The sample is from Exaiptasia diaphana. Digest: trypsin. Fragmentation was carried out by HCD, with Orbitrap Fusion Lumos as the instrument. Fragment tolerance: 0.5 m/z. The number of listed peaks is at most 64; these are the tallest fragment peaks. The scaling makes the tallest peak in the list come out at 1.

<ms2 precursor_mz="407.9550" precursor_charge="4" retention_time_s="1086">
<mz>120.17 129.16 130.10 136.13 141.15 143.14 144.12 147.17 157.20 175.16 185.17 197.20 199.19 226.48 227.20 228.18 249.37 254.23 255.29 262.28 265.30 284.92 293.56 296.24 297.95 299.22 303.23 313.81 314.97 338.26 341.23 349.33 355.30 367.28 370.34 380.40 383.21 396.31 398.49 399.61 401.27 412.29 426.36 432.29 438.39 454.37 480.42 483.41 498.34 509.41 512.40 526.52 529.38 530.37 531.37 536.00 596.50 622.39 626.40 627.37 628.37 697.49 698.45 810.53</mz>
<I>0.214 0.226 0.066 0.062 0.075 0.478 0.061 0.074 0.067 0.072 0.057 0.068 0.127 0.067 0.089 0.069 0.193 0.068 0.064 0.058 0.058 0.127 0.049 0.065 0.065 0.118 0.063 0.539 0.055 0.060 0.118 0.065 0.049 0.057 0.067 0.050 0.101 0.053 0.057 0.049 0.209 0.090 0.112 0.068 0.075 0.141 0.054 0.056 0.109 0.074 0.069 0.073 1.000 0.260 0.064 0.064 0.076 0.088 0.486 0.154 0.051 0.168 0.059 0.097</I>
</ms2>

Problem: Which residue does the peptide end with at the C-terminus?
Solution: K, that is, lysine.

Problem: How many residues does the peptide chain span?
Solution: The peptide has 13 residues.

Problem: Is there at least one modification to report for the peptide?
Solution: Modified: yes (carbamidomethylation on C11).

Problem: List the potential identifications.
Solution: QSDLDKFIIDC(+57.02)FK, probability 98%

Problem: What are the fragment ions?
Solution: immonium F 120.17; y1-H2O 129.16; y1 147.17; b2-NH3 199.19; y3 454.37; y8++ 536.00

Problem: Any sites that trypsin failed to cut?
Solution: The peptide has 1, after K6.

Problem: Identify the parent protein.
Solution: Uncharacterized protein (A0A913X5X4), residues 13 to 25.

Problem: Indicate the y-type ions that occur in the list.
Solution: y1, y3 and y8.

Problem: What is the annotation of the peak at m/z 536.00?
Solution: Peak at m/z 536.00, assigned y8++: the last 8 residues (KFIIDCFK), charge 2+.